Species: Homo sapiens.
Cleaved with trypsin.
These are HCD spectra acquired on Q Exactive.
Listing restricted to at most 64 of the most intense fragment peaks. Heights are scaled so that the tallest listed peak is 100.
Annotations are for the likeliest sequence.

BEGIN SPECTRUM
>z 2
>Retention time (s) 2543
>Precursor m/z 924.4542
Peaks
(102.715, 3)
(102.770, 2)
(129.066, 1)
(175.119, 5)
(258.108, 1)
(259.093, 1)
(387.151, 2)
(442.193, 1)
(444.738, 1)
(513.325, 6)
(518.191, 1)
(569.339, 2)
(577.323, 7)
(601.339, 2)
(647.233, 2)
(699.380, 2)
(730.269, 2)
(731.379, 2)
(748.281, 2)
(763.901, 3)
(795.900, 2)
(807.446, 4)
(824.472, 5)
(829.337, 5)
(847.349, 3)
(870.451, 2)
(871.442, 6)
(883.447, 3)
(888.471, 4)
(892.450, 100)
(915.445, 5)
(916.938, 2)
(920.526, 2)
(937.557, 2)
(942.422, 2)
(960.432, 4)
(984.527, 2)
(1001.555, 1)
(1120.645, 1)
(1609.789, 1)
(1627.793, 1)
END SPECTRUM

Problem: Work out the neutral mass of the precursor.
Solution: Subtract 1.00728 from the m/z and multiply the result by 2: 1846.894 Da.

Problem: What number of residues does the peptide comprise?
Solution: Number of residues: 16.

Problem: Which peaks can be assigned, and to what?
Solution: 175.119 y1 +R, 577.323 y4 +VM(ox)R, 888.471 y7 +PVD, 1001.555 y8 +I, 601.339 y10(2+) +TV, 731.379 y12(2+) +ME, 795.900 y13(2+) +E, 129.066 b2 +GA, 258.108 b3 +E, 387.151 b4 +E, 518.191 b5 +M, 647.233 b6 +E, 748.281 b7 +T, 847.349 b8 +V, 960.432 b9 +I, 513.325 y4-64, 824.472 y7-64, 871.442 y7-17, 937.557 y8-64, 984.527 y8-17, 569.339 y10-64(2+), 699.380 y12-64(2+), 763.901 y13-64(2+), 730.269 b7-18, 829.337 b8-18, 942.422 b9-18, 1609.789 b15-64, 892.450 parent-64(2+), 915.445 parent-18(2+)

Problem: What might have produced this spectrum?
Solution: GAEEMETVIPVDVM(ox)RR
Estimated confidence: confident